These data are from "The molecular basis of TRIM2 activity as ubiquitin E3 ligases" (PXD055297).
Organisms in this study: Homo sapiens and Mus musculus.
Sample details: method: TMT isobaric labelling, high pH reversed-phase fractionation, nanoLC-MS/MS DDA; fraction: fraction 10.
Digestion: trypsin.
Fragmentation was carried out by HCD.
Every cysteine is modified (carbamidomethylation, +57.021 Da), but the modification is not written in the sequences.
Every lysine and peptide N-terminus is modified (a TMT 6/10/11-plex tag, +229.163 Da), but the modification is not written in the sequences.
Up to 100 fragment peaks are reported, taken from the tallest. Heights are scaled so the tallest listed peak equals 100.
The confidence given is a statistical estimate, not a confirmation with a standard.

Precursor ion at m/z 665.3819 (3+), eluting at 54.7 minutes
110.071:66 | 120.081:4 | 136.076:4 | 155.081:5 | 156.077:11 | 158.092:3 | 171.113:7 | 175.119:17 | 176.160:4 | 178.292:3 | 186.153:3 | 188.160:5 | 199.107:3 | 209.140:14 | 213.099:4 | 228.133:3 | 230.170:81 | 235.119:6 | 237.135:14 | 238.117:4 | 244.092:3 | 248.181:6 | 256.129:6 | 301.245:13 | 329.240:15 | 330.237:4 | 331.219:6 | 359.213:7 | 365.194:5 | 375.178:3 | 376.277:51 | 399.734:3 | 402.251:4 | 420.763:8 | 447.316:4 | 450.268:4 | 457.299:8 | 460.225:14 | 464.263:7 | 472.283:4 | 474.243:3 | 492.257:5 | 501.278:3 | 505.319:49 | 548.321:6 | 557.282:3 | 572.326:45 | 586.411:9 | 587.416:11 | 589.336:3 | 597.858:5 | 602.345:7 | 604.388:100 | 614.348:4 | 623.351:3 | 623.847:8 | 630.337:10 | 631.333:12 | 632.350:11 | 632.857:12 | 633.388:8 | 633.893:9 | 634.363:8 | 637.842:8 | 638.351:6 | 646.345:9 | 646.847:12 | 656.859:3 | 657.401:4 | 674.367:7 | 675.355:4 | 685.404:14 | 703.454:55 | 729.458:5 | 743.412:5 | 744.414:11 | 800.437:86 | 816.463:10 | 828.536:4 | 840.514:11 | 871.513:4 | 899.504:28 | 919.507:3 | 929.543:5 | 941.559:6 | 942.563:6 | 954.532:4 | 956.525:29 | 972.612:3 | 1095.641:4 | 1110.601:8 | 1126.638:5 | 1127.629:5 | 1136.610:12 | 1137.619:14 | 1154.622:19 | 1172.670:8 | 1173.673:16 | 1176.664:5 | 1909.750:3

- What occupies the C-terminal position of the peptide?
  K = lysine.

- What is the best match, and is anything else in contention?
  VQDIDVGPTHVVEK (confidence 99%)

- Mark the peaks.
  376.277 -> y1, 505.319 -> y2, 604.388 -> y3, 703.454 -> y4, 840.514 -> y5, 420.763 -> y5++, 941.559 -> y6, 1095.641 -> y8, 548.321 -> y8++, 597.858 -> y9++, 329.240 -> b1, 457.299 -> b2, 572.326 -> b3, 685.404 -> b4, 800.437 -> b5, 899.504 -> b6, 956.525 -> b7, 1154.622 -> b9, 646.345 -> b10++, 589.336 -> y9-NH3++, 1136.610 -> b9-H2O, 637.842 -> b10-NH3++, 301.245 -> a1, 871.513 -> a6, 1126.638 -> a9, 155.081 -> internal GP, 171.113 -> internal PT-CO, 199.107 -> internal PT, 209.140 -> internal HV-CO, 237.135 -> internal HV, 238.117 -> internal GPT-H2O, 244.092 -> internal QD, 256.129 -> internal GPT, 110.071 -> imm H, 230.170 -> whole tag, 646.847 -> b10++ isotope, 942.563 -> y6 isotope, 1137.619 -> b9-H2O isotope